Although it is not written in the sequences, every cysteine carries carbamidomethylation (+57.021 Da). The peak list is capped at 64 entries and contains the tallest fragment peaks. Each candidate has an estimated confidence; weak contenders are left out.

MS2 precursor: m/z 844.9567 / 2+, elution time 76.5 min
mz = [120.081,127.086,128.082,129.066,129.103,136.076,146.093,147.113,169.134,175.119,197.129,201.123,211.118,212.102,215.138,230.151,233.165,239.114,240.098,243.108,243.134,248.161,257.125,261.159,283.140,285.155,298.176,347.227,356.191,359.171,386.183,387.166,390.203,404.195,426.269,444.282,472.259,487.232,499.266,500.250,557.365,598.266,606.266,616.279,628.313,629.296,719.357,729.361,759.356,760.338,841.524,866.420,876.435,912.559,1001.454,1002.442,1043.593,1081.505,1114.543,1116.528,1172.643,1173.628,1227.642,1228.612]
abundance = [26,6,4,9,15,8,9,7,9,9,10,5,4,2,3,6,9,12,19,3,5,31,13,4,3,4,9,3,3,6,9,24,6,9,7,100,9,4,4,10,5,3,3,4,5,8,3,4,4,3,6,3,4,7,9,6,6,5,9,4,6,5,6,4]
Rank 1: QQFIEMAGNLIPVTK (high)
Calculated mass: 1687.8967 Da
Precursor mass error: +1.3 ppm
Backbone bonds with an ion: 11 of 14
Protein: Ankyrin (DPMN_032705, A0A9D4RI74)
Position in protein: 396-410
Species: Dreissena polymorpha
Neutral mass: 1687.899 Da
Residues whose order the peaks leave open: G8-L10
Assignments: 444.282 -> y4+, 248.161 -> y2+, 120.081 -> immonium F, 387.166 -> b3-NH3+, 240.098 -> b2-NH3+, 129.103 -> y1-H2O+, 257.125 -> b2+, 239.114 -> b2-H2O+, 197.129 -> internal PV, 500.250 -> b4-NH3+, 169.134 -> internal PV-CO, 386.183 -> b3-H2O+, 129.066 -> internal AG, 298.176 -> internal PVT, 233.165 -> internal FI-CO, 404.195 -> b3+, 1001.454 -> b9-H2O+, 1114.543 -> b10-H2O+, 629.296 -> b5-NH3+, 426.269 -> y4-H2O+, 912.559 -> y9+, 147.113 -> y1+, 1172.643 -> y11+, 230.151 -> y2-H2O+, 1227.642 -> b11-H2O+, 1043.593 -> y10+, 841.524 -> y8+, 390.203 -> internal FIE, 1002.442 -> b9-NH3+, 557.365 -> y5+, 628.313 -> b5-H2O+, 201.123 -> internal VT, 243.134 -> internal IE, 261.159 -> internal FI, 499.266 -> b4-H2O+, 1228.612 -> b11-NH3+, 285.155 -> internal GNL, 759.356 -> b6-H2O+, 760.338 -> b6-NH3+, 347.227 -> y3+, 356.191 -> internal AGNL, 215.138 -> internal IE-CO, 243.108 -> internal AGN

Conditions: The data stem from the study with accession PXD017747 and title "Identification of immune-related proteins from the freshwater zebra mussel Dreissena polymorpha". Biological source: Dreissena polymorpha. Protease: trypsin. The peptides were measured on Q Exactive HF.